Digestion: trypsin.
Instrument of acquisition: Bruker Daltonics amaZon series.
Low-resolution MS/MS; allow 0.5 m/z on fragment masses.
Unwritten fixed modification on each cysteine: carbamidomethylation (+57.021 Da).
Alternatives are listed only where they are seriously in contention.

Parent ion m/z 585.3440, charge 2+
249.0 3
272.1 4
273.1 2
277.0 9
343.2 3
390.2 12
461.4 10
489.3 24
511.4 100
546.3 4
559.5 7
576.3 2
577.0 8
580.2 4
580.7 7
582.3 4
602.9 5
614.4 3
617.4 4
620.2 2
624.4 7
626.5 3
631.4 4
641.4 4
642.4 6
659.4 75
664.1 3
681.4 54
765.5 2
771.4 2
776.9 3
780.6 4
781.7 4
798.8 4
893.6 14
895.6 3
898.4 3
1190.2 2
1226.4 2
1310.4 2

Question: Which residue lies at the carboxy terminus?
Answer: Residue: arginine (R).

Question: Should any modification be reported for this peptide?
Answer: Nope.

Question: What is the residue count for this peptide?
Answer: Length: 11 residues.

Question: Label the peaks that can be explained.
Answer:
272.1: y2
343.2: y3
511.4: y5
624.4: y6
681.4: y7
780.6: y8
893.6: y9
277.0: b2
390.2: b3
489.3: b4
546.3: b5
659.4: b6
898.4: b9
641.4: b6-H2O
642.4: b6-NH3
461.4: a4
631.4: a6
576.3: precursor-H2O++

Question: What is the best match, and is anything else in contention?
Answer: FELVGIPAAPR
ID confidence: firm, 99%
Other candidates: none close

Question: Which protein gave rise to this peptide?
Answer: Chaperone protein DnaK (dnaK, A0A975BRW0), residues 438 to 448.

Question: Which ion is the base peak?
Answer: m/z 511.4 is labelled y5, which refers to the last 5 residues (PAAPR), charge 1+.

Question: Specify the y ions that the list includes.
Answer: y2, y3, y5, y6, y7, y8 and y9.

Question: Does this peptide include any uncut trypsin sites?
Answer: No missed cleavages.